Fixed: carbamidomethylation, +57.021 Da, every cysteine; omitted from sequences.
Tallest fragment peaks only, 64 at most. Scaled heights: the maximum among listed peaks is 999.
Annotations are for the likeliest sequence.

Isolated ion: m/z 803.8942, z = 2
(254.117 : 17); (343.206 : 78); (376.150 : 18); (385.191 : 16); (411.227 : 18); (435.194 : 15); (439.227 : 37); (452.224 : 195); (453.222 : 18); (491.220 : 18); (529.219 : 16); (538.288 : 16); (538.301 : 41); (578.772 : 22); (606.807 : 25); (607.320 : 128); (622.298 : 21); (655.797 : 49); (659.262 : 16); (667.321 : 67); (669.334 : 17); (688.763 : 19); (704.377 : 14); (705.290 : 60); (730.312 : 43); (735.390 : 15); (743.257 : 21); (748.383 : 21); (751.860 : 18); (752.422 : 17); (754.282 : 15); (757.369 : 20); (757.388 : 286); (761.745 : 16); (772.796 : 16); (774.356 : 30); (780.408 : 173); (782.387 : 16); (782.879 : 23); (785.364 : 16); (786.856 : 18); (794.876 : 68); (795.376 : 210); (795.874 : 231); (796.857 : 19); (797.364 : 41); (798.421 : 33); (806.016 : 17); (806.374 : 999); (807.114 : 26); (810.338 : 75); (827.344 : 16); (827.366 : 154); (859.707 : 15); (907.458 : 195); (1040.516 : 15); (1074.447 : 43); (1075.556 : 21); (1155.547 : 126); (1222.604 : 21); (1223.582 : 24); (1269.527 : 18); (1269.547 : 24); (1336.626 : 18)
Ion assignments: 452.224 y3, 730.312 y5, 827.366 y6, 1336.626 y11, 385.191 b3, 667.321 b6, 780.408 b7, 439.227 b8^2, 1040.516 b9, 1155.547 b10, 435.194 y3-NH3, 810.338 y6-NH3, 794.876 prec-H2O^2, 795.376 prec-NH3^2, 376.150 int PYD, 795.874 prec-NH3^2 isotope
Candidate peptides:
  NRNS(-h2o)NVIPYDYNR 0.85
  other 0.15
Modified residues: dehydration on S4; Theoretical neutral mass: 1605.7648 Da; Intensity explained: 36%; Precursor neutral mass: 1605.774 Da; Order taken from the database: N1-R2, S4-V6, Y11-R13

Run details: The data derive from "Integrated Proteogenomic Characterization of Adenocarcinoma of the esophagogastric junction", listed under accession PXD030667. The sample comes from Homo sapiens. Proteins were digested with trypsin. Data acquired on autoflex.